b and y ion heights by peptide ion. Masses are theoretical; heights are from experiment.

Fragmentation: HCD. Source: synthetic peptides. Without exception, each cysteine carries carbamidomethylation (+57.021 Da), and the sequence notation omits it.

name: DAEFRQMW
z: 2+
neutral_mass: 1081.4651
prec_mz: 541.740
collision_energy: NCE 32
peak_list:
  - mass_to_charge: 187.0713
    relInt: 500
    ann: "b2"
  - mass_to_charge: 205.0972
    relInt: 999
    ann: "y1"
  - mass_to_charge: 316.1139
    relInt: 200
    ann: "b3"
  - mass_to_charge: 336.1376
    relInt: 90
    ann: "y2"
  - mass_to_charge: 619.2834
    relInt: 190
    ann: "b5"
  - mass_to_charge: 620.2973
    relInt: 290
    ann: "y4"
  - mass_to_charge: 747.3420
    relInt: 380
    ann: "b6"
  - mass_to_charge: 767.3657
    relInt: 969
    ann: "y5"
  - mass_to_charge: 878.3825
    relInt: 529
    ann: "b7"
  - mass_to_charge: 896.4083
    relInt: 739
    ann: "y6"

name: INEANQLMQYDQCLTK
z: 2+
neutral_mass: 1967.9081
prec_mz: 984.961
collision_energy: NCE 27
peak_list:
  - mass_to_charge: 147.1128
    relInt: 60
    ann: "y1"
  - mass_to_charge: 228.1343
    relInt: 160
    ann: "b2"
  - mass_to_charge: 248.1605
    relInt: 150
    ann: "y2"
  - mass_to_charge: 357.1768
    relInt: 260
    ann: "b3"
  - mass_to_charge: 361.2445
    relInt: 80
    ann: "y3"
  - mass_to_charge: 428.2140
    relInt: 130
    ann: "b4"
  - mass_to_charge: 521.2752
    relInt: 160
    ann: "y4"
  - mass_to_charge: 542.2569
    relInt: 140
    ann: "b5"
  - mass_to_charge: 649.3338
    relInt: 180
    ann: "y5"
  - mass_to_charge: 670.3155
    relInt: 210
    ann: "b6"
  - mass_to_charge: 764.3607
    relInt: 300
    ann: "y6"
  - mass_to_charge: 771.3580
    relInt: 40
    ann: "y12++"
  - mass_to_charge: 783.3995
    relInt: 180
    ann: "b7"
  - mass_to_charge: 806.8765
    relInt: 30
    ann: "y13++"
  - mass_to_charge: 871.3978
    relInt: 70
    ann: "y14++"
  - mass_to_charge: 914.4400
    relInt: 70
    ann: "b8"
  - mass_to_charge: 927.4241
    relInt: 509
    ann: "y7"
  - mass_to_charge: 928.4193
    relInt: 120
    ann: "y15++"
  - mass_to_charge: 1042.4987
    relInt: 60
    ann: "b9"
  - mass_to_charge: 1055.4827
    relInt: 619
    ann: "y8"
  - mass_to_charge: 1186.5231
    relInt: 999
    ann: "y9"
  - mass_to_charge: 1205.5619
    relInt: 20
    ann: "b10"
  - mass_to_charge: 1299.6072
    relInt: 549
    ann: "y10"
  - mass_to_charge: 1427.6658
    relInt: 200
    ann: "y11"
  - mass_to_charge: 1448.6475
    relInt: 20
    ann: "b12"
  - mass_to_charge: 1541.7086
    relInt: 240
    ann: "y12"
  - mass_to_charge: 1612.7458
    relInt: 120
    ann: "y13"
  - mass_to_charge: 1741.7883
    relInt: 20
    ann: "y14"

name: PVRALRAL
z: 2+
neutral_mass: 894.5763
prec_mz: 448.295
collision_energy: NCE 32
peak_list:
  - mass_to_charge: 132.1019
    relInt: 538
    ann: "y1"
  - mass_to_charge: 197.1284
    relInt: 154
    ann: "b2"
  - mass_to_charge: 203.1390
    relInt: 423
    ann: "y2"
  - mass_to_charge: 347.2296
    relInt: 999
    ann: "b6++"
  - mass_to_charge: 353.2296
    relInt: 230
    ann: "b3"
  - mass_to_charge: 359.2401
    relInt: 77
    ann: "y3"
  - mass_to_charge: 382.7481
    relInt: 307
    ann: "b7++"
  - mass_to_charge: 424.2667
    relInt: 653
    ann: "b4"
  - mass_to_charge: 472.3242
    relInt: 77
    ann: "y4"
  - mass_to_charge: 537.3508
    relInt: 768
    ann: "b5"
  - mass_to_charge: 543.3613
    relInt: 730
    ann: "y5"

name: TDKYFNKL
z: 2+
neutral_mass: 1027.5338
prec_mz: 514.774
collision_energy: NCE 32
peak_list:
  - mass_to_charge: 132.1019
    relInt: 460
    ann: "y1"
  - mass_to_charge: 217.0819
    relInt: 599
    ann: "b2"
  - mass_to_charge: 260.1969
    relInt: 849
    ann: "y2"
  - mass_to_charge: 345.1768
    relInt: 290
    ann: "b3"
  - mass_to_charge: 374.2398
    relInt: 430
    ann: "y3"
  - mass_to_charge: 406.7369
    relInt: 669
    ann: "y6++"
  - mass_to_charge: 449.2269
    relInt: 140
    ann: "b7++"
  - mass_to_charge: 464.2504
    relInt: 350
    ann: "y7++"
  - mass_to_charge: 508.2402
    relInt: 759
    ann: "b4"
  - mass_to_charge: 521.3082
    relInt: 589
    ann: "y4"
  - mass_to_charge: 655.3086
    relInt: 529
    ann: "b5"
  - mass_to_charge: 684.3715
    relInt: 999
    ann: "y5"
  - mass_to_charge: 769.3515
    relInt: 240
    ann: "b6"
  - mass_to_charge: 812.4665
    relInt: 629
    ann: "y6"
  - mass_to_charge: 897.4465
    relInt: 180
    ann: "b7"
  - mass_to_charge: 927.4935
    relInt: 180
    ann: "y7"

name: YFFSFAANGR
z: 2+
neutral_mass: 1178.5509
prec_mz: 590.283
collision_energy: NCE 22
peak_list:
  - mass_to_charge: 311.1390
    relInt: 685
    ann: "b2"
  - mass_to_charge: 346.1833
    relInt: 57
    ann: "y3"
  - mass_to_charge: 417.2205
    relInt: 143
    ann: "y4"
  - mass_to_charge: 435.2169
    relInt: 143
    ann: "y8++"
  - mass_to_charge: 458.2074
    relInt: 143
    ann: "b3"
  - mass_to_charge: 488.2576
    relInt: 342
    ann: "y5"
  - mass_to_charge: 508.7511
    relInt: 57
    ann: "y9++"
  - mass_to_charge: 545.2394
    relInt: 86
    ann: "b4"
  - mass_to_charge: 635.3260
    relInt: 285
    ann: "y6"
  - mass_to_charge: 722.3580
    relInt: 571
    ann: "y7"
  - mass_to_charge: 869.4265
    relInt: 999
    ann: "y8"
  - mass_to_charge: 1016.4948
    relInt: 57
    ann: "y9"

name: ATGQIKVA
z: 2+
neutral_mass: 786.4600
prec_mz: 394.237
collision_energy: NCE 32
peak_list:
  - mass_to_charge: 173.0921
    relInt: 983
    ann: "b2"
  - mass_to_charge: 189.1234
    relInt: 323
    ann: "y2"
  - mass_to_charge: 300.1792
    relInt: 92
    ann: "b6++"
  - mass_to_charge: 317.2183
    relInt: 999
    ann: "y3"
  - mass_to_charge: 358.1721
    relInt: 246
    ann: "b4"
  - mass_to_charge: 430.3024
    relInt: 430
    ann: "y4"
  - mass_to_charge: 471.2562
    relInt: 200
    ann: "b5"
  - mass_to_charge: 558.3610
    relInt: 108
    ann: "y5"
  - mass_to_charge: 615.3824
    relInt: 692
    ann: "y6"
  - mass_to_charge: 698.4196
    relInt: 92
    ann: "b7"
  - mass_to_charge: 716.4301
    relInt: 169
    ann: "y7"

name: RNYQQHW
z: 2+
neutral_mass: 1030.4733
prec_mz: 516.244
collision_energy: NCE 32
peak_list:
  - mass_to_charge: 205.0972
    relInt: 90
    ann: "y1"
  - mass_to_charge: 271.1513
    relInt: 50
    ann: "b2"
  - mass_to_charge: 281.6403
    relInt: 50
    ann: "b4++"
  - mass_to_charge: 342.1561
    relInt: 290
    ann: "y2"
  - mass_to_charge: 345.6695
    relInt: 30
    ann: "b5++"
  - mass_to_charge: 414.1990
    relInt: 220
    ann: "b6++"
  - mass_to_charge: 434.2146
    relInt: 70
    ann: "b3"
  - mass_to_charge: 562.2732
    relInt: 340
    ann: "b4"
  - mass_to_charge: 690.3318
    relInt: 999
    ann: "b5"
  - mass_to_charge: 827.3907
    relInt: 260
    ann: "b6"

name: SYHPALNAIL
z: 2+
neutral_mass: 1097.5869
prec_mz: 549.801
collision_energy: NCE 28
peak_list:
  - mass_to_charge: 132.1019
    relInt: 120
    ann: "y1"
  - mass_to_charge: 245.1860
    relInt: 80
    ann: "y2"
  - mass_to_charge: 388.1616
    relInt: 70
    ann: "b3"
  - mass_to_charge: 392.1928
    relInt: 130
    ann: "b7++"
  - mass_to_charge: 427.7114
    relInt: 250
    ann: "b8++"
  - mass_to_charge: 556.2514
    relInt: 20
    ann: "b5"
  - mass_to_charge: 669.3355
    relInt: 70
    ann: "b6"
  - mass_to_charge: 783.3784
    relInt: 270
    ann: "b7"
  - mass_to_charge: 854.4155
    relInt: 999
    ann: "b8"
  - mass_to_charge: 967.4996
    relInt: 120
    ann: "b9"

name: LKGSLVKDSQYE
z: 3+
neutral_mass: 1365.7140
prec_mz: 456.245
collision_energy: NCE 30
peak_list:
  - mass_to_charge: 148.0604
    relInt: 999
    ann: "y1"
  - mass_to_charge: 242.1863
    relInt: 190
    ann: "b2"
  - mass_to_charge: 299.2078
    relInt: 30
    ann: "b3"
  - mass_to_charge: 311.1237
    relInt: 310
    ann: "y2"
  - mass_to_charge: 386.2398
    relInt: 50
    ann: "b4"
  - mass_to_charge: 421.2607
    relInt: 20
    ann: "b8++"
  - mass_to_charge: 464.7767
    relInt: 60
    ann: "b9++"
  - mass_to_charge: 499.3239
    relInt: 130
    ann: "b5"
  - mass_to_charge: 528.8060
    relInt: 160
    ann: "b10++"
  - mass_to_charge: 598.3923
    relInt: 200
    ann: "b6"
  - mass_to_charge: 610.3377
    relInt: 50
    ann: "b11++"
  - mass_to_charge: 769.3363
    relInt: 50
    ann: "y6"
  - mass_to_charge: 1056.6047
    relInt: 30
    ann: "b10"

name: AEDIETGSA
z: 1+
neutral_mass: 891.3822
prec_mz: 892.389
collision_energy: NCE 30
peak_list:
  - mass_to_charge: 177.0870
    relInt: 60
    ann: "y2"
  - mass_to_charge: 201.0870
    relInt: 170
    ann: "b2"
  - mass_to_charge: 316.1139
    relInt: 999
    ann: "b3"
  - mass_to_charge: 335.1561
    relInt: 90
    ann: "y4"
  - mass_to_charge: 429.1980
    relInt: 250
    ann: "b4"
  - mass_to_charge: 464.1987
    relInt: 100
    ann: "y5"
  - mass_to_charge: 558.2406
    relInt: 120
    ann: "b5"
  - mass_to_charge: 659.2883
    relInt: 80
    ann: "b6"

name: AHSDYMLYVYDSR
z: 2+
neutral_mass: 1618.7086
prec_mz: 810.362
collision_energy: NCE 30
peak_list:
  - mass_to_charge: 175.1190
    relInt: 110
    ann: "y1"
  - mass_to_charge: 209.1033
    relInt: 999
    ann: "b2"
  - mass_to_charge: 262.1510
    relInt: 490
    ann: "y2"
  - mass_to_charge: 296.1353
    relInt: 160
    ann: "b3"
  - mass_to_charge: 377.1779
    relInt: 30
    ann: "y3"
  - mass_to_charge: 411.1623
    relInt: 120
    ann: "b4"
  - mass_to_charge: 540.2413
    relInt: 120
    ann: "y4"
  - mass_to_charge: 574.2256
    relInt: 120
    ann: "b5"
  - mass_to_charge: 639.3097
    relInt: 120
    ann: "y5"
  - mass_to_charge: 705.2661
    relInt: 140
    ann: "b6"
  - mass_to_charge: 774.8430
    relInt: 320
    ann: "y12++"
  - mass_to_charge: 802.3730
    relInt: 310
    ann: "y6"
  - mass_to_charge: 818.3502
    relInt: 130
    ann: "b7"
  - mass_to_charge: 915.4570
    relInt: 220
    ann: "y7"
  - mass_to_charge: 981.4135
    relInt: 50
    ann: "b8"
  - mass_to_charge: 1046.4976
    relInt: 300
    ann: "y8"
  - mass_to_charge: 1080.4819
    relInt: 40
    ann: "b9"
  - mass_to_charge: 1209.5609
    relInt: 220
    ann: "y9"
  - mass_to_charge: 1324.5878
    relInt: 360
    ann: "y10"
  - mass_to_charge: 1411.6199
    relInt: 879
    ann: "y11"
  - mass_to_charge: 1445.6042
    relInt: 30
    ann: "b12"

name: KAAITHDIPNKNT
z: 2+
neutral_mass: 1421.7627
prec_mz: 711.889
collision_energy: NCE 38
peak_list:
  - mass_to_charge: 120.0655
    relInt: 94
    ann: "y1"
  - mass_to_charge: 200.1394
    relInt: 94
    ann: "b2"
  - mass_to_charge: 234.1084
    relInt: 140
    ann: "y2"
  - mass_to_charge: 271.1765
    relInt: 265
    ann: "b3"
  - mass_to_charge: 362.2034
    relInt: 265
    ann: "y3"
  - mass_to_charge: 369.2007
    relInt: 328
    ann: "b7++"
  - mass_to_charge: 384.2605
    relInt: 390
    ann: "b4"
  - mass_to_charge: 425.7427
    relInt: 47
    ann: "b8++"
  - mass_to_charge: 474.2691
    relInt: 78
    ann: "b9++"
  - mass_to_charge: 476.2463
    relInt: 78
    ann: "y4"
  - mass_to_charge: 485.3082
    relInt: 140
    ann: "b5"
  - mass_to_charge: 573.2991
    relInt: 515
    ann: "y5"
  - mass_to_charge: 622.3671
    relInt: 140
    ann: "b6"
  - mass_to_charge: 652.3595
    relInt: 140
    ann: "b12++"
  - mass_to_charge: 686.3832
    relInt: 125
    ann: "y6"
  - mass_to_charge: 737.3940
    relInt: 999
    ann: "b7"
  - mass_to_charge: 850.4781
    relInt: 687
    ann: "b8"
  - mass_to_charge: 1039.5167
    relInt: 78
    ann: "y9"
  - mass_to_charge: 1061.5739
    relInt: 125
    ann: "b10"

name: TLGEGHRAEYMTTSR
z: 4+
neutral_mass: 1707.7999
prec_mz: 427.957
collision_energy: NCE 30
peak_list:
  - mass_to_charge: 175.1190
    relInt: 350
    ann: "y1"
  - mass_to_charge: 215.1390
    relInt: 200
    ann: "b2"
  - mass_to_charge: 262.1510
    relInt: 240
    ann: "y2"
  - mass_to_charge: 272.1605
    relInt: 20
    ann: "b3"
  - mass_to_charge: 363.1987
    relInt: 599
    ann: "y3"
  - mass_to_charge: 401.2031
    relInt: 20
    ann: "b4"
  - mass_to_charge: 411.7145
    relInt: 30
    ann: "b8++"
  - mass_to_charge: 436.8753
    relInt: 30
    ann: "y11+++"
  - mass_to_charge: 464.2463
    relInt: 999
    ann: "y4"
  - mass_to_charge: 476.2358
    relInt: 380
    ann: "b9++"
  - mass_to_charge: 498.8966
    relInt: 120
    ann: "y13+++"
  - mass_to_charge: 557.7691
    relInt: 320
    ann: "y9++"
  - mass_to_charge: 595.2834
    relInt: 180
    ann: "b6"
  - mass_to_charge: 626.2986
    relInt: 100
    ann: "y10++"
  - mass_to_charge: 654.8093
    relInt: 300
    ann: "y11++"
  - mass_to_charge: 719.3306
    relInt: 60
    ann: "y12++"
  - mass_to_charge: 747.8413
    relInt: 150
    ann: "y13++"
  - mass_to_charge: 758.3502
    relInt: 90
    ann: "y6"
  - mass_to_charge: 951.4643
    relInt: 100
    ann: "b9"
  - mass_to_charge: 1114.5276
    relInt: 20
    ann: "b10"